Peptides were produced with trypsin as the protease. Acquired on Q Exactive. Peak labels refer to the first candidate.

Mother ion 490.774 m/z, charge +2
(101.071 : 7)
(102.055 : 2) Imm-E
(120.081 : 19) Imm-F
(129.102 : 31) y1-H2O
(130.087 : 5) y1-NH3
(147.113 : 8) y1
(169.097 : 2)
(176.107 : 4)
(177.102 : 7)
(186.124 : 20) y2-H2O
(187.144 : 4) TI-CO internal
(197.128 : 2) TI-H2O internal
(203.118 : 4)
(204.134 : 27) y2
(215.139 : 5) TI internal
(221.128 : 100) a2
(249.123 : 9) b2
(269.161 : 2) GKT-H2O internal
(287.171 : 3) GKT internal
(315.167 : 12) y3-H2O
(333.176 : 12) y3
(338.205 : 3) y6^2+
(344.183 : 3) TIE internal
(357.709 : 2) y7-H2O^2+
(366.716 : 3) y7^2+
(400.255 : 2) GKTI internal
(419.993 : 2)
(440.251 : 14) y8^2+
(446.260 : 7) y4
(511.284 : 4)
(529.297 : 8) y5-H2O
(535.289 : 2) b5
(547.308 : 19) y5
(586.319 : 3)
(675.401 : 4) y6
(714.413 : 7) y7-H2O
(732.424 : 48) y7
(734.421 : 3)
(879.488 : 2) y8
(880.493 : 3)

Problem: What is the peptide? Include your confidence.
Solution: TFGKTIEGK
Estimated confidence: 99%

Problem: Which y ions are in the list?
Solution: y1, y2, y3, y4, y5, y6, y7 and y8.

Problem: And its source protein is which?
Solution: Extracellular serine-threonine rich protein (AFUA_3G13110, Q4WYI0, Aspergillus fumigatus), residues 79 to 87.

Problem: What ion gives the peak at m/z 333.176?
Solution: m/z 333.176: y3, the last 3 residues (EGK), charge 1+.